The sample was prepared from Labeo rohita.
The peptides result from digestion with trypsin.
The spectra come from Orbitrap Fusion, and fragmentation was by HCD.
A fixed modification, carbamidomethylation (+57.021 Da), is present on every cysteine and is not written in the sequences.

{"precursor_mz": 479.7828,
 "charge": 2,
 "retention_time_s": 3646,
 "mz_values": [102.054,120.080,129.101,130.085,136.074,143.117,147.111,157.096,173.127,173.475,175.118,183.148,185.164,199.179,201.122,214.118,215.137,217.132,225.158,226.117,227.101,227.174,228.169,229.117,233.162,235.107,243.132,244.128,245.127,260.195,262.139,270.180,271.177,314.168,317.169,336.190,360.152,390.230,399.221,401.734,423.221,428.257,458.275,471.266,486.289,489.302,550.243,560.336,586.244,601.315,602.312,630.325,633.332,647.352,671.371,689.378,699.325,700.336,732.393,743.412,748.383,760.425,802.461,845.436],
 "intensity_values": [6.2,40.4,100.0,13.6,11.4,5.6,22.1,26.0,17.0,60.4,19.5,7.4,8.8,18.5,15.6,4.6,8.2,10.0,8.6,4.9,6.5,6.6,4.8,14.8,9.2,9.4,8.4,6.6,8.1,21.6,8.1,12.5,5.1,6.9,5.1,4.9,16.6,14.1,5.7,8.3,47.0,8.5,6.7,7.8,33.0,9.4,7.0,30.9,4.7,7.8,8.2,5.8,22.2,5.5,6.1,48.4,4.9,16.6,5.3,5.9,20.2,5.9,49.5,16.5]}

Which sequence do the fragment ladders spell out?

A neutral mass of 957.551 Da follows from the precursor at m/z 479.7828 with charge 2+.

From the C-terminus, the y series, with water plus one proton (19.018) as its origin:
y1 147.111: +128.093 = K
y2 262.139: +115.028 = D
y3 390.230: +128.091 = K
y4 489.302: +99.072 = V
y5 560.336: +71.034 = A
y6 689.378: +129.042 = E
y7 802.461: +113.083 = L/I
MH+ exceeds the last y ion by 156.10, corresponding to maybe R, or G + V; order not shown

b ions in order from the N-terminus, measured from a proton (1.007):
b ion 157.096: +156.089 = maybe R, or G + V; order not shown
b ion 270.180: +113.084 = L/I
b ion 399.221: +129.041 = E

Together the steps give [156.089]LEAVKDK, with each open stretch written as its mass. Each L may be isoleucine.

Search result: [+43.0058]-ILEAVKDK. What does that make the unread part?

156.089: [+43.0058]-I, 156.090 by calculation
Peptide mass: 957.549 Da (calculated).

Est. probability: 85%
Interpreted peaks: y1 +K (147.11), y2 +D (262.14), y3 +K (390.23), y4 +V (489.30), y5 +A (560.34), y6 +E (689.38), y7 +L (802.46), y7++ (401.73), b1 +[+43.0058]-I (157.10), b2 +L (270.18), b3 +E (399.22), y1-NH3 (130.09), y2-H2O (244.13), y6-H2O (671.37), y6-H2O++ (336.19), a1 (129.10), p-NH3++ (471.27), internal LEA (314.17), immonium E (102.05)